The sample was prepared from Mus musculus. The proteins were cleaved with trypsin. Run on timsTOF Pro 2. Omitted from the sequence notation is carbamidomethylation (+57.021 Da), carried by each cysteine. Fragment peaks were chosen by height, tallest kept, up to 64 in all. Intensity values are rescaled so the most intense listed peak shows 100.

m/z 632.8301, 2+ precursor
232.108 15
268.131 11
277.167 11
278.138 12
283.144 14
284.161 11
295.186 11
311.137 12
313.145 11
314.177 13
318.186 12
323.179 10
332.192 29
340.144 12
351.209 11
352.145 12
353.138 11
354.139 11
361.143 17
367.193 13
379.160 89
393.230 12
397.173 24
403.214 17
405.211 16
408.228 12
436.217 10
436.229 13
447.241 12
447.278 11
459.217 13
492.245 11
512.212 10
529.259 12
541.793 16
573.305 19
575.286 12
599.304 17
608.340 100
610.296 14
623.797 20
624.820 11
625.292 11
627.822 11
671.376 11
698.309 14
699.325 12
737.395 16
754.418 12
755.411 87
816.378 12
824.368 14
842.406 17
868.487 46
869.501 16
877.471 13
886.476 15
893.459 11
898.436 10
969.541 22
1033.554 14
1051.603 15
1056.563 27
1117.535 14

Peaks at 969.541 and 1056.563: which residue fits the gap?
A residue mass of 87.032, that of serine (S), matches the observed gap of 87.022.

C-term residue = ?
Lysine [K].

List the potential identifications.
[Gln->pyro-Glu]-QPSTLFYLGQK
Estimated probability: 0.99

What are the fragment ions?
608.340 [y5], 379.160 [b4-H2O], 755.411 [y6], 868.487 [y7], 332.192 [y3], 1056.563 [y9], 397.173 [b4], 969.541 [y8], 268.131 [a3], 492.245 [b5-H2O]

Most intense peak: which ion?
Ion: y5. m/z: 608.340. Corresponds to the last 5 residues (YLGQK), charge 1+.

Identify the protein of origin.
Sterile alpha motif domain-containing protein 9-like (Samd9l, Q69Z37), residues 1448 to 1458.

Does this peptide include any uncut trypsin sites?
It has none.